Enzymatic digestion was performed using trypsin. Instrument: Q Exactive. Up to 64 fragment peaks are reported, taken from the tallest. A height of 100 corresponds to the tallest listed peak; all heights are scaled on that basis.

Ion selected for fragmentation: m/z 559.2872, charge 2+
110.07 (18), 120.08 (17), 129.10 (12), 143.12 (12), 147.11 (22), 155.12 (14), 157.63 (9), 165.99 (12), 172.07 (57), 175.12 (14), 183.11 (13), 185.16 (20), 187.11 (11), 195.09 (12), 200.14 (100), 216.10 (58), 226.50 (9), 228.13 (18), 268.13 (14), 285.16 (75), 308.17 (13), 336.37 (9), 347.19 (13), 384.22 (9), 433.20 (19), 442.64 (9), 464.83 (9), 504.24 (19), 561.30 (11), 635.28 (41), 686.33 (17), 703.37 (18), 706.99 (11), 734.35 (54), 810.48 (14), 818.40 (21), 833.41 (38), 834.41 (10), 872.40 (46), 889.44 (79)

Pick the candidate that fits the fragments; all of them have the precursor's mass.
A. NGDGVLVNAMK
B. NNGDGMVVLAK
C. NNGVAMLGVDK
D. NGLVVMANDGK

The answer is D. The matched b and y ions number 2 for A, 1 for B, 1 for C and 9 for D.

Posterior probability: 99%
Assignments: y1 at 147.11, y4 at 433.20, y5 at 504.24, y6 at 635.28, y7 at 734.35, y8 at 833.41, b2 at 172.07, b3 at 285.16, b4 at 384.22, y1-H2O at 129.10, y2-NH3 at 187.11, b3-NH3 at 268.13